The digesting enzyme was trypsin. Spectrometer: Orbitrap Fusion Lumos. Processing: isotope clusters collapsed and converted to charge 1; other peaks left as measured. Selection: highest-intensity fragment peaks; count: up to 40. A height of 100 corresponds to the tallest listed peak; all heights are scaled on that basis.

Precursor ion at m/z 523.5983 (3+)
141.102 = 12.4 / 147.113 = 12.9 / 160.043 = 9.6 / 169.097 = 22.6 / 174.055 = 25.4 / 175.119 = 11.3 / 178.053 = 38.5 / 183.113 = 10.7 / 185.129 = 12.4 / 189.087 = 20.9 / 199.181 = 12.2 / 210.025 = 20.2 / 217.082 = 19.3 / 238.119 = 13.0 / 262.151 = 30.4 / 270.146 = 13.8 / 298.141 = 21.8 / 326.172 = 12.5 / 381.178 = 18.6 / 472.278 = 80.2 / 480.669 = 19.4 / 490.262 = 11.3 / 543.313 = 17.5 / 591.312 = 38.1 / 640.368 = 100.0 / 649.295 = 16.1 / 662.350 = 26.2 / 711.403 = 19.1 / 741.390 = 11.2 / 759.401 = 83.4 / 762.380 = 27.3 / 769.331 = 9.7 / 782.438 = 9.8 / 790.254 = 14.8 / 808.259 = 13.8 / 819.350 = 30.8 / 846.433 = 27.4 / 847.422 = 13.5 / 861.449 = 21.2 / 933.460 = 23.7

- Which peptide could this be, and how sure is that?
  #1 SETAPAETAAPAPVEK (almost certain)

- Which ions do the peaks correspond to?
    147.11 y1
  472.28 y4
  543.31 y5
  640.37 y6
  711.40 y7
  782.44 y8
  217.08 b2
  769.33 b8-H2O
  189.09 a2
  270.15 internal-TAP
  298.14 internal-PAE
  326.17 internal-PVE

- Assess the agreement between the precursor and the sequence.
  Error +0.1 ppm vs. calculated m/z 523.5983.

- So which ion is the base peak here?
  m/z: 640.368 | Ion: y6 | Description: the last 6 residues (PAPVEK), charge 1+

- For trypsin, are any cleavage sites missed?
  No site was missed.